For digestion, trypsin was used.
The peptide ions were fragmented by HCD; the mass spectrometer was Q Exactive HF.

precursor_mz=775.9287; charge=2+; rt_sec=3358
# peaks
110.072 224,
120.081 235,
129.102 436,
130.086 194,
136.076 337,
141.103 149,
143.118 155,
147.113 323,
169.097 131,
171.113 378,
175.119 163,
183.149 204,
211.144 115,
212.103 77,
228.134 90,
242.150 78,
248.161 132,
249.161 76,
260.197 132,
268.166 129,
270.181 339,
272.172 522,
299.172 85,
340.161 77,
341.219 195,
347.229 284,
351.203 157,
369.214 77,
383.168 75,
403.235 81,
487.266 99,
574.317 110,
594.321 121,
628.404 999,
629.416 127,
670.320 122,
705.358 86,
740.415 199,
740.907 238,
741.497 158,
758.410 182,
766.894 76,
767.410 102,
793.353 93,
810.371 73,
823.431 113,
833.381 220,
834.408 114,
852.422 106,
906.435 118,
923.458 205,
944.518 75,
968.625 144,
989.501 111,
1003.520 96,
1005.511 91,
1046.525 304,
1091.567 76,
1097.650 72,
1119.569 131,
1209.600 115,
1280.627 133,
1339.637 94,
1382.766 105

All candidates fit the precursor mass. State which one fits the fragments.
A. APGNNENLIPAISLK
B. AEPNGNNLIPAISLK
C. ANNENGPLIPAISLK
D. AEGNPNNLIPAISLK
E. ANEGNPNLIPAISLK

(A)

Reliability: confident
Fragment ions: 129.102 y1-18; 130.086 y1-17; 141.103 a2; 147.113 y1; 169.097 b2; 260.197 y2; 340.161 b4; 347.229 y3; 369.214 PAIS internal; 383.168 PGNN internal; 628.404 y6; 740.415 y14^2; 741.497 y7; 767.410 precursor-17^2; 793.353 b8-17; 810.371 b8; 906.435 b9-17; 923.458 b9; 968.625 y9; 1097.650 y10; 1382.766 y13
Probable co-eluting peptide: AVVAYGGVQMGQLEK (2+), giving 171.113 b2; 270.181 b3; 341.219 b4; 574.317 y5; 705.358 y6; 1046.525 y10; 1209.600 y11; 1280.627 y12